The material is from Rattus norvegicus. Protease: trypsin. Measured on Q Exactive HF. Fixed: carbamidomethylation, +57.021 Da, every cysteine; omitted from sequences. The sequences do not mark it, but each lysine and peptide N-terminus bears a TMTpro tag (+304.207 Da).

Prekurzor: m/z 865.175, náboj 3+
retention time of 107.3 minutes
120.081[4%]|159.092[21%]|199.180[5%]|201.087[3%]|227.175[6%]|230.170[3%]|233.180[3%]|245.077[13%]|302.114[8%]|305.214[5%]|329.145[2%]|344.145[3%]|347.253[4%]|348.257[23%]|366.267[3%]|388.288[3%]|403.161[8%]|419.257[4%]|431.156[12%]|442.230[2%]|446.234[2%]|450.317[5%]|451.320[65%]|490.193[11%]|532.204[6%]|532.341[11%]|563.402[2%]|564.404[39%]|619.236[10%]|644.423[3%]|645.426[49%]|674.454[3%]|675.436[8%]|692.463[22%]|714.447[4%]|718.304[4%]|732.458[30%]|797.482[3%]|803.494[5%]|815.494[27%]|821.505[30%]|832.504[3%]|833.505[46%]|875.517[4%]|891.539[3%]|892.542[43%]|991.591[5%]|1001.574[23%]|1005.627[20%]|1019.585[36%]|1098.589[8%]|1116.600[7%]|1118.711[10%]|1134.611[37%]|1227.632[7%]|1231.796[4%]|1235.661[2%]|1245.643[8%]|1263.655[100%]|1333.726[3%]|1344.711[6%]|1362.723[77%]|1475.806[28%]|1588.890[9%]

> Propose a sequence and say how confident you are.
  NLLSTWDEVILIAEQLK | 0.99

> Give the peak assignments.
ion	m/z
imm. W	159.092
internal-LL-CO	199.180
internal-AE	201.087
internal-LL	227.175
internal-DE	245.077
internal-WD	302.114
tag ion	305.214
internal-AEQ	329.145
internal-DEV	344.145
internal-TWD	403.161
b1+	419.257
internal-WDE	431.156
internal-IAEQ	442.230
y1+	451.320
internal-STWD	490.193
internal-TWDE	532.204
b2+	532.341
y2+	564.404
b3+	645.426
y3-H2O+	674.454
y3-NH3+	675.436
y3+	692.463
b4-H2O+	714.447
b4+	732.458
y4-H2O+	803.494
b5-H2O+	815.494
y4+	821.505
b5+	833.505
y5-NH3+	875.517
y5+	892.542
a6+	991.591
b6-H2O+	1001.574
y6+	1005.627
b6+	1019.585
b7-H2O+	1116.600
y7+	1118.711
b7+	1134.611
y8+	1231.796
a8+	1235.661
b8-H2O+	1245.643
b8+	1263.655
b9-H2O+	1344.711
b9+	1362.723
b10+	1475.806
b11+	1588.890

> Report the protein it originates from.
Tubulin-specific chaperone E (Tbce, Q5FVQ9), residues 163 to 179; the same sequence is also encoded elsewhere (other genes: 1).